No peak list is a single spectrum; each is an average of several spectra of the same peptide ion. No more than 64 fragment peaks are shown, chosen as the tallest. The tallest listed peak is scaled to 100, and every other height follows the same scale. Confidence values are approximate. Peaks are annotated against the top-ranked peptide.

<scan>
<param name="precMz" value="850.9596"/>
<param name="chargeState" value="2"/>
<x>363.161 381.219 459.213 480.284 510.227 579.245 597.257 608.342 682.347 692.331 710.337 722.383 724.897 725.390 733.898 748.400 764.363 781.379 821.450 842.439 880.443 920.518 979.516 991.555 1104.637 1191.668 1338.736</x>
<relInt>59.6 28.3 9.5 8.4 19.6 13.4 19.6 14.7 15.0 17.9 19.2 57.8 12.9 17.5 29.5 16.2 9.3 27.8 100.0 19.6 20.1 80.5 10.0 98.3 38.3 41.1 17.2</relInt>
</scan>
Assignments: y(3) (381.219), y(4) (480.284), y(5) (608.342), y(6) (722.383), y(7) (821.450), y(8) (920.518), y(9) (991.555), y(10) (1104.637), y(11) (1191.668), y(12) (1338.736), y(13)++ (733.898), b(3) (363.161), b(4) (510.227), b(5) (597.257), b(6) (710.337), b(7) (781.379), b(8) (880.443), b(9) (979.516), y(13)-H2O++ (724.897), y(13)-NH3++ (725.390), b(5)-H2O (579.245), b(6)-H2O (692.331), a(6) (682.347), parent-NH3++ (842.439)
Call: YAQFSLAVVNQVHPK
Probability: 99%
Alternative assignments: n/a
Monoisotopic mass: 1699.9046 Da; Intensity explained: 96%; Bonds covered: 11 of 14; Order taken from the database: Y1-A2, H13-K15

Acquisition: Sample origin: Zea mays. Ion dissociation was performed by CID.